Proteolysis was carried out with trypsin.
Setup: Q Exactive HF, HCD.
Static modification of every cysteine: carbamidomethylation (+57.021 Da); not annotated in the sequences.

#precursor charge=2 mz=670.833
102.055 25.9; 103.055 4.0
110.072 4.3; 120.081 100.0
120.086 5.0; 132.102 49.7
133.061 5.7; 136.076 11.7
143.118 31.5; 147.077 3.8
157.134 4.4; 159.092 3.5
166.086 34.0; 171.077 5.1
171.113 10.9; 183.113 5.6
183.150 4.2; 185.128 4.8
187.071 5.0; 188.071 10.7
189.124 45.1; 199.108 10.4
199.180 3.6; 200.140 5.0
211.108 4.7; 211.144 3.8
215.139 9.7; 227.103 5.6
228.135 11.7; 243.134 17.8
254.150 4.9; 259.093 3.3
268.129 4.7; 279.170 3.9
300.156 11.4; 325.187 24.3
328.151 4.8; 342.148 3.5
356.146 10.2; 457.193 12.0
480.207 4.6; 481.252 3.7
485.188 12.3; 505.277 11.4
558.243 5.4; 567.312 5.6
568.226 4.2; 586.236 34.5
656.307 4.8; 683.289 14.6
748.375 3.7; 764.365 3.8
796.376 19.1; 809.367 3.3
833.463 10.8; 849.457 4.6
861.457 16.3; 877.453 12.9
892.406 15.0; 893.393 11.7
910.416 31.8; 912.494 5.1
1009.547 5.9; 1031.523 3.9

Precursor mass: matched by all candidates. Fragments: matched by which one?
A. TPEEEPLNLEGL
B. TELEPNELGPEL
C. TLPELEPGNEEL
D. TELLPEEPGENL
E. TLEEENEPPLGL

Chosen: A (TPEEEPLNLEGL). Matched fragment ions of the b and y series: 9 for A, 1 for B, 2 for C, 1 for D and 3 for E.

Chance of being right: 99%
Annotation: imm(E) = 102.055, y1 = 132.102, a2 = 171.113, y2 = 189.124, b2 = 199.108, a3 = 300.156, internal-PLN = 325.187, b3 = 328.151, internal-PEE = 356.146, b4 = 457.193, internal-PEEE = 485.188, a5 = 558.243, internal-PLNLE = 567.312, b5-H2O = 568.226, b5 = 586.236, b6 = 683.289, b7 = 796.376, b8-H2O = 892.406, b8-NH3 = 893.393, b8 = 910.416